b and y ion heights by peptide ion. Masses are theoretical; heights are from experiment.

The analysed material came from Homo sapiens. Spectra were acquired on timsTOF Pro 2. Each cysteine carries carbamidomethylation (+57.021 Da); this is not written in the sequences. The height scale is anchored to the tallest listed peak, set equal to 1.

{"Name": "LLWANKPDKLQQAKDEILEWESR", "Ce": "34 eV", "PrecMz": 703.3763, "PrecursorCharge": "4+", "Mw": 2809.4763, "mzs": [262.151,391.194,484.292,577.273,652.828,688.346,706.315,718.406,726.430,752.376,816.405,819.400,932.484,938.509,940.007,996.549,1043.034,1061.526,1107.082,1117.613,1164.103,1176.553,1179.688,1304.648,1375.685], "intensities": [0.309,0.509,0.100,0.891,0.209,0.673,0.927,0.218,0.100,0.227,0.618,0.646,0.109,0.236,1.000,0.327,0.091,0.091,0.427,0.327,0.236,0.291,0.245,0.300,0.300], "annotation": ["y(2)","y(3)","b(4)","y(4)","y(10)++","y(11)++","y(5)","b(12)++","b(6)","y(12)++","y(13)++","y(6)","y(7)","b(8)","b(16)++","b(17)++","y(17)++","y(8)","y(18)++","b(19)++","y(19)++","y(9)","b(10)","y(10)","y(11)"]}

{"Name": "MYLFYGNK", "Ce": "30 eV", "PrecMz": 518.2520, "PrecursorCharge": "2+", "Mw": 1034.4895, "mzs": [261.156,295.111,318.177,481.241,628.309,741.393,904.456], "intensities": [0.088,0.088,1.000,0.808,0.288,0.376,0.080], "annotation": ["y(2)","b(2)","y(3)","y(4)","y(5)","y(6)","y(7)"]}

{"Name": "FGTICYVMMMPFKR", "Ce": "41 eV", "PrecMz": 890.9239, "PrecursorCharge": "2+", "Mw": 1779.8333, "mzs": [547.335,579.260,678.376,809.416,841.391,940.457,1039.525,1103.472,1202.588,1362.619], "intensities": [0.299,1.000,0.115,0.138,0.253,0.896,0.712,0.126,0.448,0.126], "annotation": ["y(4)","b(5)","y(5)","y(6)","b(7)","y(7)","y(8)","b(9)","y(9)","y(10)"]}

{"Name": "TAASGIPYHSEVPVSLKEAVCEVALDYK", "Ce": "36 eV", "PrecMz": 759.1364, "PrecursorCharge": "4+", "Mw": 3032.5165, "mzs": [244.129,310.176,331.161,388.183,425.203,499.237,501.267,538.287,548.771,609.324,708.393,712.858,812.916,837.435,862.450,898.442,910.977,960.511,997.466,1068.548,1096.534,1137.078,1167.571,1218.609,1267.136,1296.614], "intensities": [0.367,0.611,0.400,0.522,0.389,0.700,0.256,0.556,0.122,0.645,0.244,0.633,0.311,0.589,0.267,0.278,0.300,1.000,0.289,0.267,0.133,0.600,0.111,0.656,0.878,0.267], "annotation": ["b(3)","y(2)","b(4)","b(5)","y(3)","y(8)++","b(6)","y(4)","y(9)++","y(5)","y(6)","y(12)++","y(14)++","y(7)","y(15)++","b(9)","y(16)++","y(17)++","y(8)","y(19)++","y(9)","y(20)++","y(10)","y(21)++","y(22)++","y(11)"]}

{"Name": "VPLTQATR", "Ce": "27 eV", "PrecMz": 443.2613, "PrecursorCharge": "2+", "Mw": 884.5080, "mzs": [276.167,310.213,347.204,475.262,539.319,576.310,689.394,786.447], "intensities": [0.182,0.066,0.035,0.400,0.063,1.000,0.636,0.150], "annotation": ["y(2)","b(3)","y(3)","y(4)","b(5)","y(5)","y(6)","y(7)"]}